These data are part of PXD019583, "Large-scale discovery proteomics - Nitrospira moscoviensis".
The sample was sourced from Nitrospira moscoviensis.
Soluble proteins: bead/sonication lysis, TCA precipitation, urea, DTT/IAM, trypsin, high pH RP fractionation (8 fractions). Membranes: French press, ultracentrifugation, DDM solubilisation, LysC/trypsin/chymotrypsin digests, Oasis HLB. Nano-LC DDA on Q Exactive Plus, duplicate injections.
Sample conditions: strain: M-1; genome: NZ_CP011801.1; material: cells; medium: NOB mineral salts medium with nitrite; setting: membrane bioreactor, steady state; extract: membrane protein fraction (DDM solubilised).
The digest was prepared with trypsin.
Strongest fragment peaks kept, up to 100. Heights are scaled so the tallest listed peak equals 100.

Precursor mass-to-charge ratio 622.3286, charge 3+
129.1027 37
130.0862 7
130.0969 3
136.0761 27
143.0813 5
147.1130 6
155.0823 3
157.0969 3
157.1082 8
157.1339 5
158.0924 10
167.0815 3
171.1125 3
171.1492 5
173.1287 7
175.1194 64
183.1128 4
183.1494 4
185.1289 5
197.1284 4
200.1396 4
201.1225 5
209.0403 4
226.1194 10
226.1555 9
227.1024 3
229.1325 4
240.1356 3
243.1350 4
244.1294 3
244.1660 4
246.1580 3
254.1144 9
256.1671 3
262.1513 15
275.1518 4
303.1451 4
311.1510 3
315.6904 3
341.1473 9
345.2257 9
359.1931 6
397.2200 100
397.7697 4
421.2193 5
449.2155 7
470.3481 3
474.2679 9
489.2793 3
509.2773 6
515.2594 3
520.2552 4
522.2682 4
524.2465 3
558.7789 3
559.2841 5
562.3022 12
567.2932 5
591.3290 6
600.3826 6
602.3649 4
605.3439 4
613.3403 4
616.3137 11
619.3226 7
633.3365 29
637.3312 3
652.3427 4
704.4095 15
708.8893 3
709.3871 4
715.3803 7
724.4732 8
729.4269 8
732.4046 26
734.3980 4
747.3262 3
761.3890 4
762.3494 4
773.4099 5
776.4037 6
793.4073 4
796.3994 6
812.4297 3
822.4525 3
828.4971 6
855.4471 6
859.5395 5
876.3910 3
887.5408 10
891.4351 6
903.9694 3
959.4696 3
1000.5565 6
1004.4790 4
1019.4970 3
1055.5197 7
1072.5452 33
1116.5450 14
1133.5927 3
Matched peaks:
175.1194	y1
345.2257	y3
474.2679	y4
315.6904	y5++
397.2200	y6++
567.2932	y9++
652.3427	y11++
708.8893	y12++
773.4099	y13++
449.2155	b3
562.3022	b4
633.3365	b5
732.4046	b6
1072.5452	b9
796.3994	b13++
157.1082	y1-H2O
158.0924	y1-NH3
613.3403	y5-NH3
776.4037	y6-NH3
891.4351	y7-NH3
1019.4970	y8-NH3
1116.5450	y9-NH3
558.7789	y9-NH3++
303.1451	b2-NH3
715.3803	b6-NH3
812.4297	b7-NH3
1055.5197	b9-NH3
421.2193	a3
605.3439	a5
704.4095	a6
157.1339	int(LA-CO)
171.1125	int(AV)
185.1289	int(LA)
197.1284	int(VP)
226.1194	int(PQ)
243.1350	int(EL)
341.1473	int(PQD)
520.2552	int(YREA)
136.0761	imm. Y
709.3871	y12++ isotope
Peptide: RYELAVPQDYREAVR [confident]
Mods: none | Elemental formula: C82H129N25O25 | Calculated mass: 1863.9591 Da | Precursor mass error: +2.6 ppm | Share of listed intensity explained: 60% | Backbone bonds with an ion: 11 of 14 | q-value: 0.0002 | Source protein: Beta-lactamase (NITMOv2_1479, A0A0K2GAC8) | Order taken from the database: R1-Y2, P7-D9